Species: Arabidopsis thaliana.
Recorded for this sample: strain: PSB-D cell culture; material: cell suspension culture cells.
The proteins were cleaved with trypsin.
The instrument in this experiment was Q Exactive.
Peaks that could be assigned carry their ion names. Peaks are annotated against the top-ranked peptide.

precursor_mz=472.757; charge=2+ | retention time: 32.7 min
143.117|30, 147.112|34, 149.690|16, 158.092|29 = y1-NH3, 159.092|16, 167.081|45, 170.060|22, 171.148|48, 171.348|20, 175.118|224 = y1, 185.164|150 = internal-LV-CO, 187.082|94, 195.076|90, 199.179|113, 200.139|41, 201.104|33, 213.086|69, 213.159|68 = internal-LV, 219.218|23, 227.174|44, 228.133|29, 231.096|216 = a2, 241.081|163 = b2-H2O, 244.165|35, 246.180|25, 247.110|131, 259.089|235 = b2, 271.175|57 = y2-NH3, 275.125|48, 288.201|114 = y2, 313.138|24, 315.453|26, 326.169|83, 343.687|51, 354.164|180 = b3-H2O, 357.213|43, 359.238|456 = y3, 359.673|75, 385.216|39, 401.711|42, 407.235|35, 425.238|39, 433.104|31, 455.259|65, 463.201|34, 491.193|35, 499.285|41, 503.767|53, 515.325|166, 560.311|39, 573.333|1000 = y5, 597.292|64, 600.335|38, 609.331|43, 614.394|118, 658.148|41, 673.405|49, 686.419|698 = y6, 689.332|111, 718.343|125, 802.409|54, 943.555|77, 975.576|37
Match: EELVDAIR
Estimated confidence: 98%
Other contenders: none found
Modifications: none; Monoisotopic mass: 943.4975 Da; Explained intensity: 57%; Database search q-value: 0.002; Precursor neutral mass: 943.499 Da; Order not fixed by the main ion series: V4-D5